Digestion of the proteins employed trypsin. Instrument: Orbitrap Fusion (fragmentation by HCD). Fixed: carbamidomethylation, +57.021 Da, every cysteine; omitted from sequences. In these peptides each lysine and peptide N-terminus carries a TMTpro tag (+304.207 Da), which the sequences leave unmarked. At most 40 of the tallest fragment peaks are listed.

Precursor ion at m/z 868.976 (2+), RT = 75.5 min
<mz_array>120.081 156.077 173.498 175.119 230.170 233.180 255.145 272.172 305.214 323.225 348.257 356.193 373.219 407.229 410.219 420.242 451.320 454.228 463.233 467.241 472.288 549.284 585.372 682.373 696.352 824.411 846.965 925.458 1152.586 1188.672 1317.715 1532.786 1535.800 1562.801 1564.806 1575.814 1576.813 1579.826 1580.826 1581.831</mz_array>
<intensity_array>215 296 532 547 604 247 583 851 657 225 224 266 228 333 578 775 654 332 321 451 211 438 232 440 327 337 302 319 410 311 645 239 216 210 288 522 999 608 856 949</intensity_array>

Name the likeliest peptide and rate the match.
DEFQTLNIVTPR - 0.99

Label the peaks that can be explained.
{"y2": 272.172, "b1": 420.242, "intact tag": 305.214, "y11": 1317.715, "y2-NH3": 255.145, "y1": 175.119, "b2": 549.284, "b7": 1152.586, "b4": 824.411, "b3": 696.352, "b5": 925.458, "y10": 1188.672, "y3-NH3": 356.193, "y5": 585.372, "y3": 373.219, "immonium F": 120.081, "y4": 472.288}

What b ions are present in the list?
b1, b2, b3, b4, b5 and b7.

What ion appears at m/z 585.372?
The ion y5 gives the peak at m/z 585.372; it corresponds to the last 5 residues (IVTPR), charge 1+.

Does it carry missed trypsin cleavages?
No, none.